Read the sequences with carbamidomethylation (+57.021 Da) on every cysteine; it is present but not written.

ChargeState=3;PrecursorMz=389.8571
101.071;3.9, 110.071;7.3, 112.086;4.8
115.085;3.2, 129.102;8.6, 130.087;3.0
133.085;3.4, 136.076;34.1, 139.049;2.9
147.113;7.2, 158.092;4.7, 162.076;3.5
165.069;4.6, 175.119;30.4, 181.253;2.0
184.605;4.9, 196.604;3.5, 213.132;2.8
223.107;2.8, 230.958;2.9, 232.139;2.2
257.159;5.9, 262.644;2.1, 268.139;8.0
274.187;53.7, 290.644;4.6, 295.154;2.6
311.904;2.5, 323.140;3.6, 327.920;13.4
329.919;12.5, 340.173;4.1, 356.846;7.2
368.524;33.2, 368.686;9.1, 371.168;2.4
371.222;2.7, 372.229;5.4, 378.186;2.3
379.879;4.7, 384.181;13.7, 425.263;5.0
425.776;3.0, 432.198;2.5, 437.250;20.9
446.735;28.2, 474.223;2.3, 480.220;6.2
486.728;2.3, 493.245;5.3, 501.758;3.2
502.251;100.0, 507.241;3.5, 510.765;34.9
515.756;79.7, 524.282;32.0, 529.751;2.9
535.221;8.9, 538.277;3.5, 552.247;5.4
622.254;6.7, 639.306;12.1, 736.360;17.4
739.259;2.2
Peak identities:
502.251 y8-NH3++
274.187 y2
510.765 y8++
136.076 Imm-Y
368.524 p-CH4SO+++
524.282 y4
175.119 y1
446.735 y7++
437.250 y3
736.360 y6
384.181 p-NH3+++
639.306 y5
368.686 y6++
257.159 y2-NH3
112.086 Imm-R-NH3
158.092 y1-NH3
101.071 Imm-Q
501.758 y8-H2O++
432.198 b3
262.644 y4++
Likeliest peptide: M[+15.9949]QRPDSYVR - firm
Formula: C48H78N16O16S
Precursor error: -0.7 ppm
Bond coverage: 8 of 8
Protein's organism: Homo sapiens
Order taken from the database: none

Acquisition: The sample originates from Homo sapiens. The study builds a mass spectrometry based draft of the human proteome from many human tissues, body fluids and cell lines, with the aim of detecting as many proteins as possible, including 'missing proteins'. These runs appear to be the adopted collection in which each sample was split into about 24 fractions, each measured separately. Protease: trypsin. Which fragmentation method? HCD.